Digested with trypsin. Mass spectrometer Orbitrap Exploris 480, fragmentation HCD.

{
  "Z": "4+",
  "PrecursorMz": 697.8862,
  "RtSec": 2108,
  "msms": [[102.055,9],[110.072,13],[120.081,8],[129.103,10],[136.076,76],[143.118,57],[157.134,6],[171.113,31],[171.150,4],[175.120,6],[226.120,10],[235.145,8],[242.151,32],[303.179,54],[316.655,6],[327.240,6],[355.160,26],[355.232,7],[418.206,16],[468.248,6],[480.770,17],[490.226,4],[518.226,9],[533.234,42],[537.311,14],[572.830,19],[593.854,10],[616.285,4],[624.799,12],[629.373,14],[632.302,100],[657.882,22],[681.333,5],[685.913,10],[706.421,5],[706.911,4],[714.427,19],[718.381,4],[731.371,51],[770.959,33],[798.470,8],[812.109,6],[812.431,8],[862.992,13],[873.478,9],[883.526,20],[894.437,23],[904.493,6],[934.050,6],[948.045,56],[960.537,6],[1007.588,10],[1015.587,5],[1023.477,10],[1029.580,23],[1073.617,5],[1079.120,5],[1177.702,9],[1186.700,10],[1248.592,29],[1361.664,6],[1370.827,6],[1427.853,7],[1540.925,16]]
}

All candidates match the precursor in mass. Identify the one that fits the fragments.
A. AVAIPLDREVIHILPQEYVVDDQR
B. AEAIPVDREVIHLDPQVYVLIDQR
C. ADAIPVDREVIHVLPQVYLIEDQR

Best fit: A

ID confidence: almost certain
Assigned peaks: 102.055 immonium E, 110.072 immonium H, 136.076 immonium Y, 143.118 a2, 171.113 b2, 175.120 y1, 226.120 int PQ, 242.151 b3, 303.179 y2, 316.655 y5++, 327.240 a4, 355.160 int PQE, 355.232 b4, 418.206 y3, 468.248 int LPQE, 518.226 int PQEY, 533.234 y4, 616.285 y10-NH3++, 624.799 y10++, 632.302 y5, 657.882 b12++, 681.333 y11++, 714.427 b13++, 731.371 y6, 770.959 b14++, 812.109 y20+++, 873.478 y22+++, 883.526 b16++, 894.437 y7, 948.045 b17++, 1023.477 y8, 1029.580 b18++, 1079.120 b19++, 1177.702 b11, 1248.592 y10, 1361.664 y11, 1427.853 b13, 1540.925 b14